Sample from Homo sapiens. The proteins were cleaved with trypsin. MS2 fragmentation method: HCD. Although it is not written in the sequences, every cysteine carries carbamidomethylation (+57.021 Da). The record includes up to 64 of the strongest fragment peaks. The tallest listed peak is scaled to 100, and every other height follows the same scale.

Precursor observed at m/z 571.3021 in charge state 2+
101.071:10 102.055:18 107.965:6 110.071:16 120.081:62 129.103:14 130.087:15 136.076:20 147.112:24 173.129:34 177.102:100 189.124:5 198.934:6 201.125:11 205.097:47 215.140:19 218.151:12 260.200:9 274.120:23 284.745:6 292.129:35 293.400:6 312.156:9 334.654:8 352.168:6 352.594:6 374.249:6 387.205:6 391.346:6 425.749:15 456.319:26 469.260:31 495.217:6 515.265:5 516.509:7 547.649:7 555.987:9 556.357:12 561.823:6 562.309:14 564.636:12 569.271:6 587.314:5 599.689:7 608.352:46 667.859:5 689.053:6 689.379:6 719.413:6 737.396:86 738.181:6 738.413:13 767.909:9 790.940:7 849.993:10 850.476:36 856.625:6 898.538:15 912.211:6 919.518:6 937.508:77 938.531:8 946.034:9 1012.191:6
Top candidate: GFSLESFRAK
ID confidence: confident, 99%
Other candidates: nothing close
Elemental formula: C52H80N14O15
Calculated monoisotopic mass: 1140.5928 Da
Mass error: -2.7 ppm
Source protein: Kinetochore-associated protein DSN1 homolog (DSN1, Q9H410)
Taxon: Homo sapiens
Fragment annotation: 102.055 -> Imm-E, 120.081 -> Imm-F, 129.103 -> y(1)-H2O, 130.087 -> y(1)-NH3, 147.112 -> y(1), 177.102 -> a(2), 201.125 -> y(2)-NH3, 205.097 -> b(2), 218.151 -> y(2), 274.120 -> b(3)-H2O, 292.129 -> b(3), 374.249 -> y(3), 387.205 -> b(4)-H2O, 425.749 -> y(7)^2+, 469.260 -> y(8)^2+, 608.352 -> y(5), 737.396 -> y(6), 850.476 -> y(7), 937.508 -> y(8)